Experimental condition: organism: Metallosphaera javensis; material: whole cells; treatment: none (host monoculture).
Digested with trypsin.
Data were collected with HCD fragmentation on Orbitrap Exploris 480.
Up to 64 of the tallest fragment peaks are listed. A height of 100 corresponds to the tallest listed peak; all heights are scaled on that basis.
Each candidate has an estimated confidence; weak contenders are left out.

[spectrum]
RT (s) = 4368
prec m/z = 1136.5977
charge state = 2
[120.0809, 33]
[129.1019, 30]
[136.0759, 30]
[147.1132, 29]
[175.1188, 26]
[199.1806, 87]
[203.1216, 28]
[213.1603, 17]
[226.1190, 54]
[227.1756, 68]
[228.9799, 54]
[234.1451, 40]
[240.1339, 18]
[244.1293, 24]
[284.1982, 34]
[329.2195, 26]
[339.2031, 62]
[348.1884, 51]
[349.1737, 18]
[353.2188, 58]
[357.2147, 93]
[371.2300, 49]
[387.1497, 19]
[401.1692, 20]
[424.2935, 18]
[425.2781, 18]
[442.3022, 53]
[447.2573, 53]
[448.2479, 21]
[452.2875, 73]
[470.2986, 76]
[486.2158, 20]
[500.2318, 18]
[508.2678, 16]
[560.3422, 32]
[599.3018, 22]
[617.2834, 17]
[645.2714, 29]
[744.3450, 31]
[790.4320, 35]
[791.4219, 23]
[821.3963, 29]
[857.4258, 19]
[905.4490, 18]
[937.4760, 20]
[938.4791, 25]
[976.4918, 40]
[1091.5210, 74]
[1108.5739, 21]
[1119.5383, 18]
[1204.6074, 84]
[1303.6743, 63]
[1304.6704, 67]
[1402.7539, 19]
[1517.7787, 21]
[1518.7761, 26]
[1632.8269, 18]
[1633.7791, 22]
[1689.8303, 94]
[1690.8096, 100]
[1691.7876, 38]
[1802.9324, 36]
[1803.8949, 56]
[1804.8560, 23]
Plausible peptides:
#1 IIGSVIGDDVVIDADTEIVNSK (confidence 99%)
Formula: C98H166N24O37
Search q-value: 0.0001
Precursor neutral mass: 2271.181 Da
Stretches of unproven order: G7-D8, T16-E17
What each peak is: y1+ (147.1132), y2+ (234.1451), y3+ (348.1884), y4+ (447.2573), y5+ (560.3422), y7+ (790.4320), y8+ (905.4490), y9+ (976.4918), y10+ (1091.5210), y11+ (1204.6074), y12+ (1303.6743), y13+ (1402.7539), y14+ (1517.7787), y16+ (1689.8303), b2+ (227.1756), b3+ (284.1982), b4+ (371.2300), b5+ (470.2986), y1-H2O+ (129.1019), b4-H2O+ (353.2188), b5-H2O+ (452.2875), a2+ (199.1806), a5+ (442.3022), internal-VI (213.1603), internal-GSV-H2O (226.1190), internal-GSV (244.1293), internal-IGSV (357.2147), internal-GDDV (387.1497), internal-IGDD (401.1692), y12+ 13C (1304.6704), y14+ 13C (1518.7761)